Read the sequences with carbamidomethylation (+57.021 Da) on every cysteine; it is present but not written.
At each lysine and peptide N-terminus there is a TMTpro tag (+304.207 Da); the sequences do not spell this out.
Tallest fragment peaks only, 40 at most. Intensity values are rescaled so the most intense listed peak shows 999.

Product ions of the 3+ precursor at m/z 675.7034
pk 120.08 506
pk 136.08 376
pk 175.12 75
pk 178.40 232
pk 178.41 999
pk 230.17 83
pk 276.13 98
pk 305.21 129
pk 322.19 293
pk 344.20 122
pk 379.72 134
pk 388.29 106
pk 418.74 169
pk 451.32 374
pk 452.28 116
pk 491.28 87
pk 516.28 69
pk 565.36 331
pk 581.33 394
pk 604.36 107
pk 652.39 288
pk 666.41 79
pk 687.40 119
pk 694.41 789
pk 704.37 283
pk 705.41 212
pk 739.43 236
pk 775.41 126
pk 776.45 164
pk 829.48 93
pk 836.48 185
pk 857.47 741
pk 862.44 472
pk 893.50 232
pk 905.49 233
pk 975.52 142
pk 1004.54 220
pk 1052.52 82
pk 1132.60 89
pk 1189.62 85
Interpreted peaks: 694.41 -> b3, 857.47 -> b4, 120.08 -> imm(F), 581.33 -> b2, 136.08 -> imm(Y), 451.32 -> y1, 565.36 -> y2, 652.39 -> y3, 739.43 -> y4, 893.50 -> y6, 1004.54 -> b5, 836.48 -> y5, 418.74 -> y5++, 305.21 -> tag ion, 452.28 -> b1, 276.13 -> int(FQ), 829.48 -> a4, 1132.60 -> b6, 1189.62 -> b7, 666.41 -> a3
Best candidate: FELYFQGPSSNK
ID confidence: 99%
Calculated mass: 2024.0864 Da
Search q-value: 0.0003
Protein: DNA replication licensing factor MCM7 (MCM7, P33993)
Protein positions: 134-145
Protein's organism: Homo sapiens
Residues the ladder does not order: none

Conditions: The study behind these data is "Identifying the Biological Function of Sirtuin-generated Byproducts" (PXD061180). This one is from Homo sapiens. Recorded for this sample: strain: HCT116; material: cell lysate; extract: soluble fraction after 48-58 °C heat gradient; multiplexed treatments: water control, O-acetyl-ADP-ribose, ADP-ribose, nicotinamide, NAD, AMP (1 mM each). Cleavage enzyme: trypsin. The mass spectrometer used was Orbitrap Fusion Lumos, with HCD as the fragmentation method.